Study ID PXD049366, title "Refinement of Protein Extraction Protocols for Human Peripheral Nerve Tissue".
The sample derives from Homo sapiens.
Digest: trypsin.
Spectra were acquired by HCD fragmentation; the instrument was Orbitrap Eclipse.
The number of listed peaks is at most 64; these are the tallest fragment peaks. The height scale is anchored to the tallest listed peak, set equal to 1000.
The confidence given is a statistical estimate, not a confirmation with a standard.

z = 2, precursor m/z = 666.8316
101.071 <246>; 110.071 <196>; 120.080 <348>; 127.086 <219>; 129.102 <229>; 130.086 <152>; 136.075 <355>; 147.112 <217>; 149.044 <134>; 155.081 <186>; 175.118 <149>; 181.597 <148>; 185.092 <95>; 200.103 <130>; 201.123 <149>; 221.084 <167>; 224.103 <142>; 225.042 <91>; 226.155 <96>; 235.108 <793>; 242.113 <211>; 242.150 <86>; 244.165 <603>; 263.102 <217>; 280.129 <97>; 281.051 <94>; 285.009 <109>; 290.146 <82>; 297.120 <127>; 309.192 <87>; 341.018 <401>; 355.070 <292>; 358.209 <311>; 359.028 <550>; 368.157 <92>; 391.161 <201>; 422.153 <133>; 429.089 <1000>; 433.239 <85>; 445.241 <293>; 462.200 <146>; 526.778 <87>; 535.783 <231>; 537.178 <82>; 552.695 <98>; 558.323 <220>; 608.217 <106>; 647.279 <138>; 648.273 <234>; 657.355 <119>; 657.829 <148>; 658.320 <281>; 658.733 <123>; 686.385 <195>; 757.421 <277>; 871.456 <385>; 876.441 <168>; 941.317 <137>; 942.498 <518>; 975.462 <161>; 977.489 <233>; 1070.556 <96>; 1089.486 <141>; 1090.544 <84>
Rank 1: DFQANAQLSNPK (prob. 99%)
Formula: C57H89N17O20; Calculated monoisotopic mass: 1331.6470 Da; Bond coverage: 10 of 11; Source protein: Apolipoprotein B-100 (APOB, P04114); Organism: Homo sapiens; Cleavage: one end was not made by the enzyme
Peak assignments:
| m/z | ion |
|---|---|
| 147.112 | y1 |
| 244.165 | y2 |
| 358.209 | y3 |
| 445.241 | y4 |
| 558.323 | y5 |
| 686.385 | y6 |
| 757.421 | y7 |
| 871.456 | y8 |
| 942.498 | y9 |
| 1070.556 | y10 |
| 535.783 | y10++ |
| 263.102 | b2 |
| 391.161 | b3 |
| 462.200 | b4 |
| 647.279 | b6 |
| 975.462 | b9 |
| 1089.486 | b10 |
| 129.102 | y1-H2O |
| 130.086 | y1-NH3 |
| 226.155 | y2-H2O |
| 526.778 | y10-H2O++ |
| 235.108 | a2 |
| 657.829 | prec-H2O++ |
| 658.320 | prec-NH3++ |
| 200.103 | internal QA |
| 201.123 | internal LS |
| 242.150 | internal QL |
| 101.071 | imm. Q |
| 120.080 | imm. F |